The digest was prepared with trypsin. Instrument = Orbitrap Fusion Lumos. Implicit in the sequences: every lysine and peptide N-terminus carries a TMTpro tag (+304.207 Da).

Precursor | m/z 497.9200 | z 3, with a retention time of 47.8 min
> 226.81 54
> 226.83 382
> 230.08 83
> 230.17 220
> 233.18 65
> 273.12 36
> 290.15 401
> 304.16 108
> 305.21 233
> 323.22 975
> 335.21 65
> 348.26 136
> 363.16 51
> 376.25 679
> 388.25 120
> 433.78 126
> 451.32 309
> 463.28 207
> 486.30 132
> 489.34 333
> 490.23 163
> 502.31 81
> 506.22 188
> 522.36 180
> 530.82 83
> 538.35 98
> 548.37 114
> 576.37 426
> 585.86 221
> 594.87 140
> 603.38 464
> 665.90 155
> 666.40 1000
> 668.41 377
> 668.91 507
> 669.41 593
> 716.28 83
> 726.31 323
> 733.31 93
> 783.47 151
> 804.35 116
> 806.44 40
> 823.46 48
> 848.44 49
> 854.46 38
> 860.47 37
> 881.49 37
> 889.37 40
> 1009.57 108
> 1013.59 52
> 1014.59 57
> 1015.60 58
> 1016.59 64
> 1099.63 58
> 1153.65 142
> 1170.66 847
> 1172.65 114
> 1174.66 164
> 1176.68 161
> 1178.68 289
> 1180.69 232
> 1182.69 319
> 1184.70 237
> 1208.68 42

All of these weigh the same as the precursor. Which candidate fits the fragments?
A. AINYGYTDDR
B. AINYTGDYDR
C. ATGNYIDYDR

It is A, AINYGYTDDR. How many b and y ions does each candidate match? 8 for A, 6 for B and 2 for C.

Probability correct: 98%
Fragment matches: 376.25 -> b1, 603.38 -> b3, 290.15 -> y2, 489.34 -> b2, 726.31 -> y6, 305.21 -> intact tag, 506.22 -> y4, 348.26 -> a1, 823.46 -> b5, 806.44 -> b5-NH3, 889.37 -> y7, 273.12 -> y2-NH3